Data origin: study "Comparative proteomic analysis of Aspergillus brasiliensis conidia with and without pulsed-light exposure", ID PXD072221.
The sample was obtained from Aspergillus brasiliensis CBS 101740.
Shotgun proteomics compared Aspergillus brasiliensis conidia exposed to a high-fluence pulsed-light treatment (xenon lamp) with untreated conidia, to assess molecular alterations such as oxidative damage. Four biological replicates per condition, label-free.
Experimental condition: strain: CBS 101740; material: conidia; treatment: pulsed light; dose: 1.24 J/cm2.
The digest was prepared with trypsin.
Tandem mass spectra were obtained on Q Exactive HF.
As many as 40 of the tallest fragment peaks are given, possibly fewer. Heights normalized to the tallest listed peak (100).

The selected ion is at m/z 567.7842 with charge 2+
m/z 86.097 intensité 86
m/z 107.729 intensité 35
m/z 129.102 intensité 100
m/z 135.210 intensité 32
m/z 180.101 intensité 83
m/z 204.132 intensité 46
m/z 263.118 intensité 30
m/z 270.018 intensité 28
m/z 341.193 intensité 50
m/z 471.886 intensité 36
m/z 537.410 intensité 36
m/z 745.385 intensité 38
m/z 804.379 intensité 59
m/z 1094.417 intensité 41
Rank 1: IM(ox)EYIQHGK, probability 0.90
Modifications: oxidation on M2 | Chemical formula: C50H79N13O15S | Precursor error: -0.1 ppm | Share of listed intensity explained: 46% | Bond coverage: 3 of 8 | Protein: Aldehyde dehydrogenase (ASPBRDRAFT_194438, A0A1L9UPC5) | Taxon: Aspergillus brasiliensis | Precursor neutral mass: 1133.554 Da | Residues the ladder does not order: I1-E3, Y4-Q6, G8-K9
Ion assignments: 86.097 (imm. L/I) | 129.102 (y(1)-H2O) | 204.132 (y(2)) | 341.193 (y(3)) | 745.385 (y(6))